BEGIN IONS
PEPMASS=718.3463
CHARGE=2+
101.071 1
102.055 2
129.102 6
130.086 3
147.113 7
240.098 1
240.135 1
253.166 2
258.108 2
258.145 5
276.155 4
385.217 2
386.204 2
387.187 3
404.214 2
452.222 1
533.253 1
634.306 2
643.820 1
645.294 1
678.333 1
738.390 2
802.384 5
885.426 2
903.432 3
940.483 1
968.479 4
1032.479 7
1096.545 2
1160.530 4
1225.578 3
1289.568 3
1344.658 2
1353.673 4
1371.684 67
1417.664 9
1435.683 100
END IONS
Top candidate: IRDQM[+15.9949]AATEQEK
P(correct): 99%
Calculated monoisotopic mass: 1434.6773 Da
Precursor mass error: +0.5 ppm
Bond coverage: 6 of 11
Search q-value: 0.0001
Observed mass: 1434.678 Da
Order not fixed by the main ion series: I1-D3, Q4-A7
Labelled peaks: 147.113: y1 | 276.155: y2 | 404.214: y3 | 533.253: y4 | 634.306: y5 | 385.217: b3 | 802.384: b7 | 903.432: b8 | 452.222: b8^2 | 1032.479: b9 | 1160.530: b10 | 1289.568: b11 | 645.294: b11^2 | 129.102: y1-18 | 130.086: y1-17 | 258.145: y2-18 | 386.204: y3-18 | 387.187: y3-17 | 253.166: b2-17 | 738.390: b7-64 | 885.426: b8-18 | 968.479: b9-64 | 1225.578: b11-64 | 1435.683: precursor | 101.071: imm Q | 102.055: imm E

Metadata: organism=Danio rerio. Recorded for this sample: material: larval heads. Protein cleavage by trypsin. Acquired on Q Exactive. Fragment peaks have been charge-reduced to 1+ wherever their charge could be determined.